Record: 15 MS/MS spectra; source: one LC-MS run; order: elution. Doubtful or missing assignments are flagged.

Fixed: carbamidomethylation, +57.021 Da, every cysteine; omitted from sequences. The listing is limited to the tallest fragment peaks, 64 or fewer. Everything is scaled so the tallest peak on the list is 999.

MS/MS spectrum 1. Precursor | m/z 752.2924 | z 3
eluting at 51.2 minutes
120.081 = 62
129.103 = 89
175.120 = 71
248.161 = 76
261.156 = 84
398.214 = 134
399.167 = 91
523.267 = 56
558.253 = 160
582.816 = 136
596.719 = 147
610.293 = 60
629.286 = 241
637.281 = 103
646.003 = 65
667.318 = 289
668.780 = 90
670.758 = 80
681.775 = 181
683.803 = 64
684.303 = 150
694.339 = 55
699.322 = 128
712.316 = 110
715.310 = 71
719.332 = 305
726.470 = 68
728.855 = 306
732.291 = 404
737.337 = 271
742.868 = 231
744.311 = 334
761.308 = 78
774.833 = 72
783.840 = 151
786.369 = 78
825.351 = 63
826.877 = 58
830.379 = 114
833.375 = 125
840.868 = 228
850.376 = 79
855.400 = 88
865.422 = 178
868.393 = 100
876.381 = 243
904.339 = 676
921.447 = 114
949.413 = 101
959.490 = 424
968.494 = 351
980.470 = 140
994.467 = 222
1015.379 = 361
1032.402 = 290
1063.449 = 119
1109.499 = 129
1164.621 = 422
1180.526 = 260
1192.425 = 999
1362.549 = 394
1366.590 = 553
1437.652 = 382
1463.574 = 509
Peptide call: N(deam)GGTCDSVTGLCQCDACHGGK
Conf.: fairly confident, 90%
Ions assigned: 129.103 y1-H2O | 261.156 y3 | 398.214 y4 | 558.253 y5 | 596.719 y10++ | 629.286 y6 | 681.775 y12++ | 732.291 y13++ | 744.311 y7 | 825.351 y15++ | 904.339 y8 | 1015.379 y9-NH3 | 1032.402 y9 | 1063.449 b11 | 1192.425 y10 | 1362.549 y12 | 1463.574 y13

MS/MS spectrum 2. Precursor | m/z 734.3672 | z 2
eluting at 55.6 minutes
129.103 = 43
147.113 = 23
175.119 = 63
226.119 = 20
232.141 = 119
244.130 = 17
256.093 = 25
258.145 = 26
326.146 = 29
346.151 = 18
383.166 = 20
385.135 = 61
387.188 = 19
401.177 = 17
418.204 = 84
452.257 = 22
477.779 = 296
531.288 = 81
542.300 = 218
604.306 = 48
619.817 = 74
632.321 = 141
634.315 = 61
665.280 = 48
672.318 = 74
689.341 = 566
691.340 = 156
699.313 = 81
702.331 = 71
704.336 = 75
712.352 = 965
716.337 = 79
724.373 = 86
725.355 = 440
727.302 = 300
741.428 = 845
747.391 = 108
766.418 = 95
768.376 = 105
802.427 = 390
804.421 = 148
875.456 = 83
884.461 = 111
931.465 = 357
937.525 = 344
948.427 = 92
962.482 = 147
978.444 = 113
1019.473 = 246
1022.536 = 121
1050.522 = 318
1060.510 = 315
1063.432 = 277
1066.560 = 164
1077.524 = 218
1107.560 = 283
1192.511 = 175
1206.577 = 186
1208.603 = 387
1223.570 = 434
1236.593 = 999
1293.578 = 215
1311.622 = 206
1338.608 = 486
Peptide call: TN(-nh3)GEEGRPLLGEGR
Conf.: leaning, 70%
Alternative assignments: something else (doubtful, 30%)
Ions assigned: 175.119 y1 | 232.141 y2 | 256.093 b3 | 385.135 b4 | 401.177 y4-NH3 | 418.204 y4 | 477.779 y9++ | 531.288 y5 | 542.300 y10++ | 725.355 prec-H2O++ | 727.302 b7 | 741.428 y7 | 937.525 y9-NH3 | 1050.522 b10 | 1066.560 y10-NH3 | 1236.593 b12

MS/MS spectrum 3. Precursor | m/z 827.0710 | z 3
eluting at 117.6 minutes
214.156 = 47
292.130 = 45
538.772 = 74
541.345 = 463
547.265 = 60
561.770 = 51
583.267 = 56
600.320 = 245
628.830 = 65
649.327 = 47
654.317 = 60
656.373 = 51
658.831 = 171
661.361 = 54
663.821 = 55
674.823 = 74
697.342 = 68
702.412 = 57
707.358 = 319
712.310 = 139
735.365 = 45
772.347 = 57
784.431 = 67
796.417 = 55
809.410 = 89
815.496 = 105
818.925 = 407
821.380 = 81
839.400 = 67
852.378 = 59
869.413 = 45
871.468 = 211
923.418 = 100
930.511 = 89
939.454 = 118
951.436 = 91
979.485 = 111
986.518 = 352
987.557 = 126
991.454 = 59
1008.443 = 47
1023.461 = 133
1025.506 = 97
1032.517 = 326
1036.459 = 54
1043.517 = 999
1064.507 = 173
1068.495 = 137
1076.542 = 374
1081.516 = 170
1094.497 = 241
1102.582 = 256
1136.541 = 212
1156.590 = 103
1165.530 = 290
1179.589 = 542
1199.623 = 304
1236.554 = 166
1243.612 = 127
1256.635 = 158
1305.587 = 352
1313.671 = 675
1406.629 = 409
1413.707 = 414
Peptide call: SLDCVHPDVAAASIGDSQDPVGLR
Conf.: fairly confident, 90%
Ions assigned: 541.345 y5 | 583.267 b11++ | 649.327 y13-NH3++ | 656.373 y6 | 712.310 b6 | 784.431 y7 | 821.380 prec-NH3+++ | 871.468 y8 | 1023.461 b9 | 1025.506 y10-H2O | 1043.517 y10 | 1094.497 b10 | 1156.590 y11 | 1165.530 b11 | 1236.554 b12 | 1243.612 y12 | 1305.587 b13-H2O

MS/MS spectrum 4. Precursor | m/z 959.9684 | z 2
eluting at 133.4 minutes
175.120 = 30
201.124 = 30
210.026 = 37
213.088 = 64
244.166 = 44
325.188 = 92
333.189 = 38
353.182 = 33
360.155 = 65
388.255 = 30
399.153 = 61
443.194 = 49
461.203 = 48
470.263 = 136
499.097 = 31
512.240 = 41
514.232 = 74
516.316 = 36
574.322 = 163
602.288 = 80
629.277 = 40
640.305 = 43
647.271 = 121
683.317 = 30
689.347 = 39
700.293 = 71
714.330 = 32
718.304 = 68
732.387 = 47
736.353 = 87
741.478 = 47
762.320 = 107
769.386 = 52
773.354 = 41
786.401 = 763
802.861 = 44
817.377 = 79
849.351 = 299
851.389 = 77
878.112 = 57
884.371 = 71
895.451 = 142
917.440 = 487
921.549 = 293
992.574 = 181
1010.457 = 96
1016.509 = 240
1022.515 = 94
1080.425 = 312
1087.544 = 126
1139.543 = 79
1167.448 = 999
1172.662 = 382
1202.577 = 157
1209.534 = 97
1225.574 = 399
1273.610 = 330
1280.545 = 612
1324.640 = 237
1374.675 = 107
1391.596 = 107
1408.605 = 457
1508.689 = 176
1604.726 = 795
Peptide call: SLLPVQLSCASCGPDASR with an M+1 precursor
Conf.: confident, 99%
Ions assigned: 175.120 y1 | 201.124 b2 | 325.188 internal-PVQ | 333.189 y3 | 602.288 y6 | 762.320 y7 | 802.861 y15++ | 849.351 y8 | 1080.425 y10 | 1167.448 y11 | 1280.545 y12 | 1408.605 y13 | 1604.726 y15

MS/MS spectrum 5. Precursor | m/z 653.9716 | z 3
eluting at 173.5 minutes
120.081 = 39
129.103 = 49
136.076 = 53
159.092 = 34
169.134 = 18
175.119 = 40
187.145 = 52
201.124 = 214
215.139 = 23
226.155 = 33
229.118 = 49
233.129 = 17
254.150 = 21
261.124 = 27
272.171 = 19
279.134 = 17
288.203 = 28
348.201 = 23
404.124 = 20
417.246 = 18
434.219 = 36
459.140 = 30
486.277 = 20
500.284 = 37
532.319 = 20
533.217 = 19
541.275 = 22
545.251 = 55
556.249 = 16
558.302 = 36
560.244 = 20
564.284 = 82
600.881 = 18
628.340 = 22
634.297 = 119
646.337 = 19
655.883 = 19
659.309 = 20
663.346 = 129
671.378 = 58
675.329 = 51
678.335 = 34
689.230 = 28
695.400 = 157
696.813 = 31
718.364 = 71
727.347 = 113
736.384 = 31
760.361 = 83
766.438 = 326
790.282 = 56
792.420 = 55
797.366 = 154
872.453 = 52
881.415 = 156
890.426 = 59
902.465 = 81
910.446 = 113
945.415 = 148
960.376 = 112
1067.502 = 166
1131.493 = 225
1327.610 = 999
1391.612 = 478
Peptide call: DLDPKPYWW(diox)YM(ox)ELR
Conf.: fairly confident, 90%
Ions assigned: 136.076 immonium Y | 159.092 immonium W | 175.119 y1 | 201.124 a2 | 229.118 b2 | 288.203 y2 | 417.246 y3 | 500.284 y4-CH4SO | 564.284 y4 | 663.346 y5-CH4SO | 727.347 y5 | 760.361 y10++ | 881.415 y6-CH4SO | 890.426 internal-PKPYWW(diox) | 945.415 y6 | 1067.502 y7-CH4SO | 1131.493 y7 | 1327.610 y9-CH4SO | 1391.612 y9

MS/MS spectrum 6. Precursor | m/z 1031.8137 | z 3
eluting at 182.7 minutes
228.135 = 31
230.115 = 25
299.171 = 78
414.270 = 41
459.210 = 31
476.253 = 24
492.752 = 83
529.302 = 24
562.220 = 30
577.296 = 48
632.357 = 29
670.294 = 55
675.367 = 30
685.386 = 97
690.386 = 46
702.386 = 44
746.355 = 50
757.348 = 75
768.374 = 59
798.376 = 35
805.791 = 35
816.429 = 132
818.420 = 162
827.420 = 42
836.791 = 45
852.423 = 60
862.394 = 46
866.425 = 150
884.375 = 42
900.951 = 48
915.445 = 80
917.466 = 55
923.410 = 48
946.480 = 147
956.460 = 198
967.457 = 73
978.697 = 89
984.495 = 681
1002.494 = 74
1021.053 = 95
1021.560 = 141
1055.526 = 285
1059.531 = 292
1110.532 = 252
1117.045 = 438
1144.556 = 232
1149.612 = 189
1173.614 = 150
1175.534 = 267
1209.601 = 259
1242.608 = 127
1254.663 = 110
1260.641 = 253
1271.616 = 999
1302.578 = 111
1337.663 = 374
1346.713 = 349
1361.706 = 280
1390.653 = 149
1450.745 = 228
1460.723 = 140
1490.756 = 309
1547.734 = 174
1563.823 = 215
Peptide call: FDNNANTQICEDKTGIPDGWMGVDIGPK with an M+1 precursor
Conf.: fairly confident, 85%
Alternative assignments: something else (doubtful, 15%)
Ions assigned: 414.270 y4 | 492.752 y9-H2O++ | 529.302 y5 | 562.220 b5 | 685.386 y7 | 816.429 y8 | 827.420 y16-NH3++ | 984.495 y9-H2O | 1002.494 y9 | 1059.531 y10 | 1271.616 y12

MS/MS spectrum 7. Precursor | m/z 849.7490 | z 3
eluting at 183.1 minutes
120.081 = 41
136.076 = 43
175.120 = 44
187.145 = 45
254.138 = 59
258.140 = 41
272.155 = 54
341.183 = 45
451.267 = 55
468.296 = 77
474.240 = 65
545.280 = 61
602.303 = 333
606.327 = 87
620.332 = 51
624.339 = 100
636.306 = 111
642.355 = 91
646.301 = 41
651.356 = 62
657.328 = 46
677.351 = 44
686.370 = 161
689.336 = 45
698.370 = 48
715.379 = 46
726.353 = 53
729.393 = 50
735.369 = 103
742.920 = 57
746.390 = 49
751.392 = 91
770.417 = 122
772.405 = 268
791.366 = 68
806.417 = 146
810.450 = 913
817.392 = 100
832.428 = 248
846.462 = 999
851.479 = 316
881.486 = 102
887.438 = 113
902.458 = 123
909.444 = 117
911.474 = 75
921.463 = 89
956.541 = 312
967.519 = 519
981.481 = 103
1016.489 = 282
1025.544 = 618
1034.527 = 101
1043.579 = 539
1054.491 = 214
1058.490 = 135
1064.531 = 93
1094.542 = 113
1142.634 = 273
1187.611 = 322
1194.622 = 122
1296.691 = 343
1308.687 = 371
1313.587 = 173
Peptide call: GSAPLFGVQSFPSPSAEDGLGAGGAGGR with an M+1 precursor
Conf.: fairly confident, 85%
Alternative assignments: something else (doubtful, 15%)
Ions assigned: 120.081 immonium F | 175.120 y1 | 474.240 y6 | 545.280 y7 | 602.303 y8 | 636.306 y15++ | 698.370 y9-NH3 | 715.379 y9 | 729.393 b8 | 772.405 y10 | 887.438 y11 | 1016.489 y12

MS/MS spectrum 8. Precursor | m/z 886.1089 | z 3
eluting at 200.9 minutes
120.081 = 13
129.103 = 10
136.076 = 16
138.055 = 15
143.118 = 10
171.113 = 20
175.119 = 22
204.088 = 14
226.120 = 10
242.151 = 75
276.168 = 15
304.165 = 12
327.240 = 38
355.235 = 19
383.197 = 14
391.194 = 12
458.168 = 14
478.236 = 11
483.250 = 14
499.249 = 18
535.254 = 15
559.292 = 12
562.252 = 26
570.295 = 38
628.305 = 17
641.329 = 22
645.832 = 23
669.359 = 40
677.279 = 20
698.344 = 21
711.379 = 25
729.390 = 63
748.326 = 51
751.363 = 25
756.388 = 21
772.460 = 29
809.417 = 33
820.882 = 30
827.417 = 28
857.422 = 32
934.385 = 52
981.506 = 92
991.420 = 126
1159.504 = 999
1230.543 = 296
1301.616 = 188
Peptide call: AVAIPSATAAAVSAATAAPAGWADEEER with an M+2 precursor
Conf.: fairly confident, 90%
Ions assigned: 143.118 a2 | 171.113 b2 | 175.119 y1 | 226.120 internal-PAG | 242.151 b3 | 304.165 y2 | 327.240 a4 | 355.235 b4 | 562.252 y4 | 677.279 y5 | 748.326 y6 | 934.385 y7 | 991.420 y8 | 1159.504 y10 | 1230.543 y11

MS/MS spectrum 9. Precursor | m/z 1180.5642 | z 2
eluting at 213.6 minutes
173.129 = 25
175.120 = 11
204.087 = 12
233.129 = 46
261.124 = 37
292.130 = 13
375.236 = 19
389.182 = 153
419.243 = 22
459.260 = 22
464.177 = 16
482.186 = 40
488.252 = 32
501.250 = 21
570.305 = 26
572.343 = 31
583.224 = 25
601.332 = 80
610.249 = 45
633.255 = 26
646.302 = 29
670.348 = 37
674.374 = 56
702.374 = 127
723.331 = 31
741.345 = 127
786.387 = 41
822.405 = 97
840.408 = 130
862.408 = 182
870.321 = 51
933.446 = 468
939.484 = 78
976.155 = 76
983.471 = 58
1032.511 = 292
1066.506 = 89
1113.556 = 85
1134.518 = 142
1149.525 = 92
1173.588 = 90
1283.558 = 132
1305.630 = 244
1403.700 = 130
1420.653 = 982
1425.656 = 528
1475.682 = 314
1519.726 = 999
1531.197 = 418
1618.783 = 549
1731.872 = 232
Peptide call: DGPTEQLVVDCLVACTPESIR with an M+1 precursor
Conf.: confident, 99%
Ions assigned: 175.120 y1 | 375.236 y3 | 482.186 b5-H2O | 601.332 y5 | 610.249 b6-H2O | 702.374 y6 | 723.331 b7-H2O | 741.345 b7 | 822.405 b8-H2O | 840.408 b8 | 862.408 y7 | 933.446 y8 | 939.484 b9 | 1032.511 y9 | 1113.556 y20-H2O++ | 1305.630 y11 | 1420.653 y12 | 1519.726 y13 | 1618.783 y14 | 1731.872 y15

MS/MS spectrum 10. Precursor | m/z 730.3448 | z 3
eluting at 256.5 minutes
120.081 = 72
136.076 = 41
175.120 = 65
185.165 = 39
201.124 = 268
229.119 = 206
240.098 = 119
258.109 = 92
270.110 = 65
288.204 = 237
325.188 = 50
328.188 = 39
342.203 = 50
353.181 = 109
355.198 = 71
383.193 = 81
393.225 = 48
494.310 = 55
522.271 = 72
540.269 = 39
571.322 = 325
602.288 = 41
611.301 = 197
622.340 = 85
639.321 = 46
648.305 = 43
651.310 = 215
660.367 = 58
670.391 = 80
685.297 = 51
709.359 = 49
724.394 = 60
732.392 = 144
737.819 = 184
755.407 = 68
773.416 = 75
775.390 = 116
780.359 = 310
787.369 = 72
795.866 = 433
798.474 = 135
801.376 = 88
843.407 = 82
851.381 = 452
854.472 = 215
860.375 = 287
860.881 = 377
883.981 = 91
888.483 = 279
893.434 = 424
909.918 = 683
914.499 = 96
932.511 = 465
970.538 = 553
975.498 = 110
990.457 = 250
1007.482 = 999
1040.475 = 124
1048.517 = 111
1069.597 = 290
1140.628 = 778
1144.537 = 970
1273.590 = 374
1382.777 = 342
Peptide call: EQIVEVW(diox)EHNLEEEFAR
Conf.: fairly confident, 85%
Alternative assignments: something else (doubtful, 15%)
Ions assigned: 120.081 immonium F | 175.120 y1 | 201.124 internal-VE-CO | 229.119 internal-VE | 240.098 b2-H2O | 258.109 b2 | 328.188 internal-VEV | 342.203 internal-IVE | 353.181 b3-H2O | 393.225 y3 | 522.271 y4 | 651.310 y5 | 737.819 y11-NH3++ | 780.359 y6 | 795.866 y12++ | 851.381 y13-H2O++ | 860.375 y13++ | 860.881 y13++ M+1 | 893.434 y7 | 909.918 y14++ | 990.457 y8-NH3 | 1007.482 y8 | 1144.537 y9 | 1273.590 y10

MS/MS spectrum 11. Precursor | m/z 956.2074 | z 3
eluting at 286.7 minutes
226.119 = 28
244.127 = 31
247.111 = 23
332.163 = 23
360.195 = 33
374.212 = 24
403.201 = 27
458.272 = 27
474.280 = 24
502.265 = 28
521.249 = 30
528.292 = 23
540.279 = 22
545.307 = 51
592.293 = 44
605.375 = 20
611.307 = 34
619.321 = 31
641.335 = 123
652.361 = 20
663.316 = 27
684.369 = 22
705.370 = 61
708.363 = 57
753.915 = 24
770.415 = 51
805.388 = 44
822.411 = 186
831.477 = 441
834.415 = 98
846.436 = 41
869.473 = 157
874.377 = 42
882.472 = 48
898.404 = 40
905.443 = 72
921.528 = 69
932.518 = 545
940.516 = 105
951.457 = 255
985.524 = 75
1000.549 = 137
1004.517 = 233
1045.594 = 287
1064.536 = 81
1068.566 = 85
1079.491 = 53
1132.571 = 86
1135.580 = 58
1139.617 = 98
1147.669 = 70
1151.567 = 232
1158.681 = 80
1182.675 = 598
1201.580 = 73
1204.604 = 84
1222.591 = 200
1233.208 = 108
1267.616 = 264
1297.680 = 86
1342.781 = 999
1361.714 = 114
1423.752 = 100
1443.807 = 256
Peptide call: LAM(ox)AVAQQRPLGAVTPSLITPELIFGR with an M+1 precursor
Conf.: fairly confident, 90%
Ions assigned: 332.163 b3 | 403.201 b4 | 474.280 y4-H2O | 502.265 b5 | 605.375 y5 | 753.915 b15-NH3++ | 831.477 y7 | 921.528 b9-CH4SO | 932.518 y8 | 985.524 b9 | 1045.594 y9 | 1158.681 y10 | 1182.675 y22++ | 1342.781 y12 | 1443.807 y13

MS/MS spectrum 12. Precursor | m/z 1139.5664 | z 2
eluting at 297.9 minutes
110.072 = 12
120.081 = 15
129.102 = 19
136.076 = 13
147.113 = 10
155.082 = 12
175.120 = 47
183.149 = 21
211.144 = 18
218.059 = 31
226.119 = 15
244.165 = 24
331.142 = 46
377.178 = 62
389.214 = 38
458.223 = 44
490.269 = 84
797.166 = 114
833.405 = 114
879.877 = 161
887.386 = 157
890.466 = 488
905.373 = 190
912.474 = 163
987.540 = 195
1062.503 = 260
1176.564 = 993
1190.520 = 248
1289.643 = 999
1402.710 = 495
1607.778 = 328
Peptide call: GCLSTDLQLLNGDWTILSDR with an M+1 precursor
Conf.: confident, 98%
Ions assigned: 175.120 y1 | 218.059 b2 | 331.142 b3 | 377.178 y3 | 458.223 internal-TDLQ | 490.269 y4 | 890.466 y7 | 1062.503 y9 | 1176.564 y10 | 1289.643 y11 | 1402.710 y12

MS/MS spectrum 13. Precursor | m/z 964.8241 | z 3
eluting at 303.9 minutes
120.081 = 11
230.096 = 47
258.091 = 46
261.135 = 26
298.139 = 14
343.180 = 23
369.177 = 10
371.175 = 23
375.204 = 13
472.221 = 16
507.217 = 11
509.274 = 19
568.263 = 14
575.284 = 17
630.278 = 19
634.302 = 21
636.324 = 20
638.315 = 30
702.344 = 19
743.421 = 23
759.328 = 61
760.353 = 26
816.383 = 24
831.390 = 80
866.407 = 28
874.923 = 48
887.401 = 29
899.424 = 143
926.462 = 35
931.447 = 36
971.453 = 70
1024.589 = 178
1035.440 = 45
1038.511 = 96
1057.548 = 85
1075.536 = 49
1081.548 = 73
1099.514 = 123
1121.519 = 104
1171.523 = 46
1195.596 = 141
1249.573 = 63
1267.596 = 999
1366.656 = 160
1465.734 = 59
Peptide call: NLFEALQTLLPADAEHAQLNTDTHTK with an M+1 precursor
Conf.: fairly confident, 85%
Alternative assignments: something else (doubtful, 15%)
Ions assigned: 120.081 immonium F | 375.204 b3 | 575.284 b5 | 702.344 y6 | 816.383 y7 | 866.407 y16-NH3++ | 874.923 y16++ | 931.447 y17++ | 1038.511 y19++ | 1057.548 y9

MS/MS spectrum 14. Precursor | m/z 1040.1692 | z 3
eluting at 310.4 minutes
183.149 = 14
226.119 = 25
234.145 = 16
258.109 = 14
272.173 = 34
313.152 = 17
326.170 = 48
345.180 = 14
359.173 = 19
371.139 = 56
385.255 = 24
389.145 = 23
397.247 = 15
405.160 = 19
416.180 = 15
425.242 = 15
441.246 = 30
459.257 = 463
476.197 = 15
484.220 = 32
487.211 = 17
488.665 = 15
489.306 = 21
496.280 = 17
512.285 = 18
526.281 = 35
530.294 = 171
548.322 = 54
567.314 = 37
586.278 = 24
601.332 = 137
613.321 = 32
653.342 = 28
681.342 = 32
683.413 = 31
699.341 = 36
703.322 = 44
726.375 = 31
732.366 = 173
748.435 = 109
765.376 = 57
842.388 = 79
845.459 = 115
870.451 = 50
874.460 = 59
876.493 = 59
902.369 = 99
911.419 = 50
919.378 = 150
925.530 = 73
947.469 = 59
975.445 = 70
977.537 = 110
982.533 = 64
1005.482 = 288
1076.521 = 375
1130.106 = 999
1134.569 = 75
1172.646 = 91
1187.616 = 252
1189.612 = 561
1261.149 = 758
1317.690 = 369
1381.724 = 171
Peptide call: EQMLNSSEPIDVAATDQVLACLMAAPQSK with an M+1 precursor
Conf.: leaning, 80%
Alternative assignments: EQMLNSSEPIDVAATDQ(deam)VLACLMAAPQSK (doubtful, 5%); something else (doubtful, 15%)
Ions assigned for the leading candidate: 234.145 y2 | 258.109 b2 | 313.152 internal-PQS | 326.170 internal-PID | 345.180 y3-NH3 | 359.173 internal-MLN | 371.139 b3-H2O | 389.145 b3 | 405.160 internal-CLM | 416.180 internal-ATDQ | 425.242 internal-PIDV | 441.246 y4-H2O | 459.257 y4 | 476.197 internal-ACLM | 484.220 b4-H2O | 496.280 internal-PIDVA | 512.285 y5-H2O | 530.294 y5 | 567.314 internal-PIDVAA | 601.332 y6 | 732.366 y7 | 845.459 y8 | 902.369 b8-NH3 | 919.378 b8 | 1005.482 y9 | 1076.521 y10 | 1189.612 y11

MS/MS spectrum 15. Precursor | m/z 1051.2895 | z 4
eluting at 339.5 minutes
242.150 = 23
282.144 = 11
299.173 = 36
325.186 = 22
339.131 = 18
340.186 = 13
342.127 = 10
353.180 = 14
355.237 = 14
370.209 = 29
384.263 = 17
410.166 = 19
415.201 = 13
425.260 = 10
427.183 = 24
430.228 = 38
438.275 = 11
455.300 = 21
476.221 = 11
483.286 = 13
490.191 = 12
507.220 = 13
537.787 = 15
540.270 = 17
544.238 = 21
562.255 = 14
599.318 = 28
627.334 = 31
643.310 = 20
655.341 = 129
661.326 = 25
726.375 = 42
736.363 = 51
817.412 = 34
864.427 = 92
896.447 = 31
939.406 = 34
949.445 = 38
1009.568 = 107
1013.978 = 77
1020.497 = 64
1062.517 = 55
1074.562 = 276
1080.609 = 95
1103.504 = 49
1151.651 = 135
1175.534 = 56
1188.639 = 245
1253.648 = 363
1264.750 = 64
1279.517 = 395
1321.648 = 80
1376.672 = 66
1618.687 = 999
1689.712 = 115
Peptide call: INAAIQDMPESEEIAQLLSGSYIHYFHCLRILDLLK with an M+1 precursor
Conf.: doubtful, 35%
Alternative assignments: INAAIQDMPESEEIAQ(deam)LLSGSYIHYFHCLRILDLLK (doubtful, 25%); VYESTVPVGATPEYLAGHYMLQSAASLIPVM(ox)ALAPQPGEK (doubtful, 15%); something else (doubtful, 25%)
Ions assigned for the leading candidate: 282.144 b3-NH3 | 299.173 b3 | 353.180 b4-NH3 | 370.209 b4 | 483.286 b5 | 726.375 b7 | 1074.562 y17++

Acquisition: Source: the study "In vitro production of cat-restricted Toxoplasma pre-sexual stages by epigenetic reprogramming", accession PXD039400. The study's record names Homo sapiens and Toxoplasma gondii RH. The study tests whether the transcription factors AP2XII-1 and AP2XI-2 repress merozoite genes in Toxoplasma tachyzoites. Human fibroblasts were infected with an RH strain in which both factors carry auxin-inducible degrons. The cells were treated with indole-3-acetic acid for 24, 32 or 48 h or mock-treated, and whole-proteome changes were measured in three biological replicates per condition. Sample conditions: strain: RH AP2XII-1 mAID / AP2XI-2 mAID; material: infected human foreskin fibroblast cells; genotype: AP2XII-1 and AP2XI-2 conditional double knockdown (auxin-inducible degron); treatment: indole-3-acetic acid (AP2 depletion); time: 48 h; medium: DMEM with 10% fetal bovine serum. Proteins were cut into peptides with trypsin. These spectra were measured on Q Exactive HF.